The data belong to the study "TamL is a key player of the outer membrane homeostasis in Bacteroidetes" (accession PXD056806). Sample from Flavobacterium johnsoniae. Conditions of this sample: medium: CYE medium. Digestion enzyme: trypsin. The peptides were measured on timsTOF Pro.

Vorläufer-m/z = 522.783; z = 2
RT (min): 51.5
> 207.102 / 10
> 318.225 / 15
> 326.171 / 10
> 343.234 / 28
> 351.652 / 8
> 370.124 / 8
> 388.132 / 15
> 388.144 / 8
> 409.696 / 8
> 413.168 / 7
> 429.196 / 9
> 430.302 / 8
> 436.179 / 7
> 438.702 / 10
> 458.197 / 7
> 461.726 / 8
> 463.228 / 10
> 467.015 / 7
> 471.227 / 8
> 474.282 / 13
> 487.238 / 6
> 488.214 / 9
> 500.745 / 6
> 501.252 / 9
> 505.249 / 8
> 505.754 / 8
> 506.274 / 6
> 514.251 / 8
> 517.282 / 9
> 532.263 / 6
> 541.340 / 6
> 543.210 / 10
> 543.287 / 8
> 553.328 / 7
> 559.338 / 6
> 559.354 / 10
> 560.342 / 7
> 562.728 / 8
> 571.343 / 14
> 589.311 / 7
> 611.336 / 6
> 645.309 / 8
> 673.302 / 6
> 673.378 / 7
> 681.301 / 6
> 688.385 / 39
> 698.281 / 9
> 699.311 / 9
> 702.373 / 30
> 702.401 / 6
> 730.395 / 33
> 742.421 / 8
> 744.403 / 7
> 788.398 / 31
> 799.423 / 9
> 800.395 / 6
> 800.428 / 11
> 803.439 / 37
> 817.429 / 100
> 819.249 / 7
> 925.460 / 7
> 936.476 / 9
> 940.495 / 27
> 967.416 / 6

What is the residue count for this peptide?
It has 9 residues.

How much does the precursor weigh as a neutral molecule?
It comes to 1043.551 Da, via (m/z − 1.00728) × 2.

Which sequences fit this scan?
NLEEEIGIK
Estimated confidence: secure
Other contenders: n/a

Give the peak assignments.
370.124 [internal-EEE-H2O] | 388.132 [internal-EEE] | 429.196 [internal-EEIG] | 430.302 [y4] | 541.340 [y5-H2O] | 559.338 [y5] | 688.385 [y6] | 799.423 [y7-H2O] | 800.395 [y7-NH3] | 817.429 [y7]

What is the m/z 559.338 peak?
What appears at m/z 559.338 is y5, namely the last 5 residues (EIGIK), charge 1+.

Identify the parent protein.
LysR family transcriptional regulator, hydrogen peroxide-inducible genes activator (SAMN05444388_1125, A0A1M5TQW8), residues 38 to 46; it is shared, with other genes numbering 1.

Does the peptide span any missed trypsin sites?
Zero missed sites.

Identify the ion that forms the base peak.
m/z 817.429 is y7: the last 7 residues (EEEIGIK), charge 1+.